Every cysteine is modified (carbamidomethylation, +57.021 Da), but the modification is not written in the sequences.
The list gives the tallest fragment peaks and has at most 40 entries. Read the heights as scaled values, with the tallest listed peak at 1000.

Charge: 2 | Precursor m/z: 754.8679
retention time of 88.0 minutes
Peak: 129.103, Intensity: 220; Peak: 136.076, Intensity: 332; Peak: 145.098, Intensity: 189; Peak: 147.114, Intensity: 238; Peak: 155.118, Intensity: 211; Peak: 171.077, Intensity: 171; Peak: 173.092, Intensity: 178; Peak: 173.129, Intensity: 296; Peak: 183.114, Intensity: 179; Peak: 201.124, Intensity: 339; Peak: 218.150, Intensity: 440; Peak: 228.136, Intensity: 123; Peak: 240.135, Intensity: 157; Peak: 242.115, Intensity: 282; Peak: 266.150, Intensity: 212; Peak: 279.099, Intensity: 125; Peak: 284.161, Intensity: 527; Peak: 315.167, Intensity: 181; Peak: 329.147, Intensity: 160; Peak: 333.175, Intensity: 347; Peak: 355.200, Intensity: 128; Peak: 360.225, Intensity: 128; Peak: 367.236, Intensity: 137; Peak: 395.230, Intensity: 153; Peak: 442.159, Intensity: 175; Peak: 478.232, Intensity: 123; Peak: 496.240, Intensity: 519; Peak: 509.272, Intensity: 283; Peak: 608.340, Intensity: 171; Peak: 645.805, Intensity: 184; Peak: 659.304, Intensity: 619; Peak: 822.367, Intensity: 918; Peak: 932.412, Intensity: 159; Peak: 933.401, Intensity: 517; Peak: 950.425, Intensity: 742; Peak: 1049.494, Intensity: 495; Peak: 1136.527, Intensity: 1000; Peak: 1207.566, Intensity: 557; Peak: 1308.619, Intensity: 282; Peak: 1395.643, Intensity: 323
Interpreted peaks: {"147.114": "y1+ +K", "218.150": "y2+ +A", "333.175": "y3+ +D", "496.240": "y4+ +Y", "659.304": "y5+ +Y", "822.367": "y6+ +Y", "950.425": "y7+ +Q", "1049.494": "y8+ +V", "1136.527": "y9+ +S", "1207.566": "y10+ +A", "1308.619": "y11+ +T", "1395.643": "y12+ +S", "201.124": "b2+ +LS", "129.103": "y1-H2O+", "315.167": "y3-H2O+", "478.232": "y4-H2O+", "932.412": "y7-H2O+", "933.401": "y7-NH3+", "645.805": "y11-H2O++", "183.114": "b2-H2O+", "284.161": "b3-H2O+", "355.200": "b4-H2O+", "173.129": "a2+", "145.098": "internal TA-CO", "173.092": "internal TA", "228.136": "internal VQ", "279.099": "internal YD", "442.159": "internal YYD", "136.076": "imm. Y"}
Top hit: LSTASVQYYYDAK (99%)
Molecular formula: C69H101N15O23 | Theoretical neutral mass: 1507.7195 Da | Backbone bonds with an ion: 12 of 12 | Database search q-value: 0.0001 | Protein match: MICOS subunit MIC26 (MIC26, P50087) | Taxon: Saccharomyces cerevisiae | Order taken from the database: none

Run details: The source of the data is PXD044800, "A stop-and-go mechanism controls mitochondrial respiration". The specimen is from Saccharomyces cerevisiae. Sample conditions: material: mitochondria. The digest was prepared with trypsin. Note that the instrument was Orbitrap Exploris 480.